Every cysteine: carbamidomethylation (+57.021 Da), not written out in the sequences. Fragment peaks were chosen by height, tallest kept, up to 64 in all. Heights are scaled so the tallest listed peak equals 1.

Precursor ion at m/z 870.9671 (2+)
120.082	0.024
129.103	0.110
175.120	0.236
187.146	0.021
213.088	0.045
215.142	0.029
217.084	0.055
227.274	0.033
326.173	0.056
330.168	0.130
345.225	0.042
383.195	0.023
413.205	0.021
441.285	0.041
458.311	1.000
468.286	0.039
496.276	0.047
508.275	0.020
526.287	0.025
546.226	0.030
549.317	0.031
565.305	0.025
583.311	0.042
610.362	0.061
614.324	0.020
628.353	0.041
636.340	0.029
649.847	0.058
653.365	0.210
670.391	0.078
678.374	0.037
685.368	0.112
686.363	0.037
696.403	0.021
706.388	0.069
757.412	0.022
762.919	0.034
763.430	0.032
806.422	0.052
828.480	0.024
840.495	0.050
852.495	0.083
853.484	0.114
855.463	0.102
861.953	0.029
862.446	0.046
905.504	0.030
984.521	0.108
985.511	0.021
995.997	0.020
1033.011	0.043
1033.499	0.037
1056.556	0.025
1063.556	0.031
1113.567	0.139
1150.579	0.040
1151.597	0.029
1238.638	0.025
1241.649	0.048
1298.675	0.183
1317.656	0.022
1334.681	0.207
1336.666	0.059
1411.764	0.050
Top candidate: TDIIGKEEGIGPENLR
Estimated confidence: very high, 99%
Elemental formula: C74H125N21O27
Calculated mass: 1739.9054 Da
Explained intensity: 34%
Bonds covered: 9 of 15
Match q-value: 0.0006
Observed mass: 1739.920 Da
Specificity: one end was not made by the enzyme
What each peak is: 175.120 = y1 | 217.084 = b2 | 330.168 = b3 | 610.362 = b6-18 | 628.353 = y5 | 649.847 = y12^2 | 685.368 = y6 | 706.388 = y13^2 | 757.412 = b7 | 762.919 = y14^2 | 855.463 = y8 | 861.953 = p-18^2 | 862.446 = p-17^2 | 984.521 = y9 | 1056.556 = b10 | 1113.567 = b11 | 1241.649 = y11 | 1298.675 = y12 | 1411.764 = y13

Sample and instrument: The sample derives from Homo sapiens. Peptides were produced with trypsin as the protease. Spectra were recorded on Q Exactive using HCD fragmentation.